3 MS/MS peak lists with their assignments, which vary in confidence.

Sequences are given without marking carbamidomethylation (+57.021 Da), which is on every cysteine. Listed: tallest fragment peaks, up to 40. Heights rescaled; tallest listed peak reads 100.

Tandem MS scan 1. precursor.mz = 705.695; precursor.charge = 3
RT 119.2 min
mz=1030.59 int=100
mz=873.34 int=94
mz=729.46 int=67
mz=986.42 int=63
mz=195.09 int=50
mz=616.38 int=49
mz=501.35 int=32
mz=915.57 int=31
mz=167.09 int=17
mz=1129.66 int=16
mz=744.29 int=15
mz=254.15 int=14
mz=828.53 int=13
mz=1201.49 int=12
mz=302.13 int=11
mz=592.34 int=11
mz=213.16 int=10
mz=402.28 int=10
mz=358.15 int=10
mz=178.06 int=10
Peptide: GHYT[Formyl]EGAELVDSVLDVVRK (0.85); or something unlisted (0.15)
Fragment annotation: 1030.59 y9, 873.34 b8, 729.46 y6, 986.42 b9, 195.09 b2, 616.38 y5, 501.35 y4, 915.57 y8, 167.09 a2, 1129.66 y10, 744.29 b7, 828.53 y7, 302.13 VDS internal, 213.16 LV internal, 402.28 y3, 358.15 b3

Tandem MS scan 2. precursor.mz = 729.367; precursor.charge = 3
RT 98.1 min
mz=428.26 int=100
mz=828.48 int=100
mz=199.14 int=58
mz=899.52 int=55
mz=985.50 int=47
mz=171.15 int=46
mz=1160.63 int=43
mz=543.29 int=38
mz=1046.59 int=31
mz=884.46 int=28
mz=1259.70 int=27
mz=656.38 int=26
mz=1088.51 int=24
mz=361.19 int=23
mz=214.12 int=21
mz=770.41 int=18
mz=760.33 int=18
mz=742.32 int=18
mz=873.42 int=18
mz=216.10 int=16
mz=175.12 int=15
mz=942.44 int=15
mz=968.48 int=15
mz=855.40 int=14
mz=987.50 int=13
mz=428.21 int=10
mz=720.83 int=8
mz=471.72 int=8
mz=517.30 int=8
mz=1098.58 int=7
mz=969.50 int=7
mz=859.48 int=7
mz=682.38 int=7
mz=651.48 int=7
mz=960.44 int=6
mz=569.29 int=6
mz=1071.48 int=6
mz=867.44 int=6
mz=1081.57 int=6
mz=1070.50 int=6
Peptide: [Acetyl]-KACADATLSQITNNIDPVGR (0.80); or something unlisted (0.20)
Fragment annotation: 428.26 y4, 985.50 y9, 543.29 y5, 884.46 y8, 656.38 y6, 1088.51 b10, 770.41 y7, 760.33 b7, 742.32 b7-H2O, 873.42 b8, 216.10 SQ internal, 175.12 y1, 942.44 b9-H2O, 968.48 y9-NH3, 855.40 b8-H2O, 428.21 b8-H2O++, 471.72 b9-H2O++, 1098.58 y10, 960.44 b9, 1071.48 b10-NH3, 867.44 y8-NH3, 1081.57 y10-NH3, 1070.50 b10-H2O

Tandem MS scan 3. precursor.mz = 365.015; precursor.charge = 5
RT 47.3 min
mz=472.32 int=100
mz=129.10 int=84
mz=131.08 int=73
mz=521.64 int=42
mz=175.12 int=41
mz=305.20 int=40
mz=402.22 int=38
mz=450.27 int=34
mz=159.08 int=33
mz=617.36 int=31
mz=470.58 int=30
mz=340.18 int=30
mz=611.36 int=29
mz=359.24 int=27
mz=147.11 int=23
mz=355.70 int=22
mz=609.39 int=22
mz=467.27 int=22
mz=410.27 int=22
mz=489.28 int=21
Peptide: VSAVDKKGDTPLHIAIR selected as M+1 (0.90)
Fragment annotation: 472.32 y4, 131.08 SA-CO internal, 521.64 y14+++, 175.12 y1, 305.20 y5++, 450.27 y12+++, 159.08 SA internal, 359.24 y3, 609.39 y5, 410.27 y7++

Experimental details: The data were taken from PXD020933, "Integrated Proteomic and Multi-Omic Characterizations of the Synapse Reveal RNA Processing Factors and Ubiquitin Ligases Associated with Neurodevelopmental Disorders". Species in the dataset: Homo sapiens and Mus musculus. PSD fractionation (sucrose/Triton/deoxycholate) or antibody immunoprecipitation from cortex lysate; SDS-PAGE, gel slices trypsin-digested, peptides extracted, stage-tip desalting; nanoLC (EASY-nLC1200) on Q Exactive Plus Orbitrap. The peptides come from proteins digested with trypsin. The technique used to fragment the peptides was HCD.